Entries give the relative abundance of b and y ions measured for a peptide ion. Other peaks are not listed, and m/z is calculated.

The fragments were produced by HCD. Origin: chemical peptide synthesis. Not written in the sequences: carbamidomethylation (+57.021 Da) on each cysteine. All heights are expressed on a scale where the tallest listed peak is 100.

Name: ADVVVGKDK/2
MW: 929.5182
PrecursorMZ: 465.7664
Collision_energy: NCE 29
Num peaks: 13
147.113 15 y1
187.071 22 b2
262.140 4 y2
286.140 61 b3
372.734 19 y7(2+)
385.208 15 b4
430.248 5 y8(2+)
447.256 45 y4
546.325 100 y5
645.393 84 y6
744.461 22 y7
784.420 9 b8
859.488 4 y8

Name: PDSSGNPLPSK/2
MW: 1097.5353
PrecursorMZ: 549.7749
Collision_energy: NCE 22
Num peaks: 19
147.113 4 y1
213.087 44 b2
234.145 5 y2
300.119 15 b3
331.198 100 y3
387.151 7 b4
444.173 1 b5
444.282 3 y4
541.334 23 y5
558.215 21 b6
655.268 2 b7
655.377 5 y6
712.399 16 y7
768.352 44 b8
799.431 16 y8
865.405 3 b9
886.463 63 y9
952.437 3 b10
1001.490 32 y10

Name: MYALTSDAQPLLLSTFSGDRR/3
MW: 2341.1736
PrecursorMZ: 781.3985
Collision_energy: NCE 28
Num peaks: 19
166.114 2 y2(2+)
175.119 8 y1
295.111 17 b2
331.220 7 y2
366.148 37 b3
479.232 2 b4
580.280 3 b5
681.380 10 y12(2+)
745.410 6 y13(2+)
780.928 100 y14(2+)
782.339 7 b7
838.442 11 y15(2+)
881.958 43 y16(2+)
925.449 2 y8
932.482 80 y17(2+)
989.024 31 y18(2+)
1024.542 48 y19(2+)
1106.074 7 y20(2+)
1151.617 6 y10

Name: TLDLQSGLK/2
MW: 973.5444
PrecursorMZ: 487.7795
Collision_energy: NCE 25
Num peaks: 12
147.113 4 y1
215.139 27 b2
260.197 1 y2
317.218 1 y3
330.166 12 b3
404.250 6 y4
437.256 3 y8(2+)
443.250 1 b4
532.309 9 y5
645.393 14 y6
760.420 100 y7
873.504 5 y8

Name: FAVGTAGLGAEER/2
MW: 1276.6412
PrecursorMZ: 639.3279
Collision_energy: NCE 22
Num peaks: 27
175.119 3 y1
219.113 61 b2
304.162 8 y2
318.181 28 b3
375.203 11 b4
433.204 7 y3
452.230 3 y9(2+)
476.250 14 b5
480.741 4 y10(2+)
504.241 8 y4
530.275 100 y11(2+)
547.287 22 b6
561.263 59 y5
565.794 9 y12(2+)
604.309 6 b7
674.347 15 y6
717.393 17 b8
731.368 77 y7
774.414 3 b9
802.405 49 y8
845.452 3 b10
903.453 24 y9
960.474 83 y10
974.494 2 b11
1059.543 24 y11
1103.537 1 b12
1130.580 2 y12

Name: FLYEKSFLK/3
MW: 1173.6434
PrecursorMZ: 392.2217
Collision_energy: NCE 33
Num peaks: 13
147.113 85 y1
260.197 39 y2
261.160 19 b2
311.700 8 y5(2+)
407.265 32 y3
424.223 4 b3
457.753 46 y7(2+)
494.297 80 y4
514.295 12 y8(2+)
622.392 91 y5
751.435 100 y6
768.393 20 b6
914.498 36 y7

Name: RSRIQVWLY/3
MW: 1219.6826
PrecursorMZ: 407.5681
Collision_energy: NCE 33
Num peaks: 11
182.081 61 y1
200.624 5 b3(2+)
295.165 10 y2
321.196 27 b5(2+)
370.730 46 b6(2+)
400.242 2 b3
463.770 100 b7(2+)
513.326 4 b4
520.312 17 b8(2+)
740.453 11 b6
926.532 8 b7

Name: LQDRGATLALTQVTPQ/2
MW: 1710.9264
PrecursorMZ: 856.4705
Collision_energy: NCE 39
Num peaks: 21
147.076 31 y1
242.150 2 b2
244.129 100 y2
345.177 9 y3
357.177 1 b3
428.238 2 b8(2+)
463.756 3 b9(2+)
513.278 4 b4
520.298 1 b10(2+)
570.822 2 b11(2+)
634.852 1 b12(2+)
641.337 1 b6
742.384 5 b7
783.436 1 b15(2+)
855.468 7 b8
926.505 16 b9
1039.589 5 b10
1140.637 3 b11
1268.696 4 b12
1367.764 1 b13
1468.812 2 b14